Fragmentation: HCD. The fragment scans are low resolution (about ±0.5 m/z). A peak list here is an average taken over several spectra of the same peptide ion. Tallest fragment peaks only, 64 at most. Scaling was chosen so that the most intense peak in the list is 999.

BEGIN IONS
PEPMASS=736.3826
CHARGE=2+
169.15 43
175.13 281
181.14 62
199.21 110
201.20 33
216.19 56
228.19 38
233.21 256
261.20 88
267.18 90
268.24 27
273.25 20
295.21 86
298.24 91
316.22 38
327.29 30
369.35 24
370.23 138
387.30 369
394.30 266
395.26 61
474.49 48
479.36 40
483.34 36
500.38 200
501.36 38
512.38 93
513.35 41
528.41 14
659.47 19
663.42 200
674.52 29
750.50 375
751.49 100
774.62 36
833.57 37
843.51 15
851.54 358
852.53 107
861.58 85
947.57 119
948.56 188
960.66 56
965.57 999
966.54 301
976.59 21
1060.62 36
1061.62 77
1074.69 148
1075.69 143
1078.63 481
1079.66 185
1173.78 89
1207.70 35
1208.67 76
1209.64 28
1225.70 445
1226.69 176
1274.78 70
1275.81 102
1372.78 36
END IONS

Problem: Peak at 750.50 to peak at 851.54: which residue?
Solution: The two peaks differ by 101.04; this matches threonine (T), residue mass 101.05.

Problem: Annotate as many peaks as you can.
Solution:
| m/z | ion |
|---|---|
| 175.13 | y1 |
| 387.30 | y3 |
| 500.38 | y4 |
| 663.42 | y5 |
| 750.50 | y6 |
| 851.54 | y7 |
| 965.57 | y8 |
| 1078.63 | y9 |
| 1225.70 | y10 |
| 1372.78 | y11 |
| 394.30 | b3 |
| 273.25 | y2-NH3 |
| 369.35 | y3-H2O |
| 370.23 | y3-NH3 |
| 833.57 | y7-H2O |
| 947.57 | y8-H2O |
| 948.56 | y8-NH3 |
| 474.49 | y8-H2O 2+ |
| 1060.62 | y9-H2O |
| 1061.62 | y9-NH3 |
| 1207.70 | y10-H2O |
| 1208.67 | y10-NH3 |
| 479.36 | a4 |
| 395.26 | b3 13C |
| 501.36 | y4 13C |
| 751.49 | y6 13C |
| 852.53 | y7 13C |
| 966.54 | y8 13C |
| 1079.66 | y9 13C |
| 1209.64 | y10-NH3 13C |
| 1226.69 | y10 13C |

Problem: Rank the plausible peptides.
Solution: VFFINTSYLPDR [0.99]

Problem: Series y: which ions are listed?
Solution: y1, y3, y4, y5, y6, y7, y8, y9, y10 and y11.

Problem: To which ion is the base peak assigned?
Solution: m/z 965.57 is y8: the last 8 residues (NTSYLPDR), charge 1+.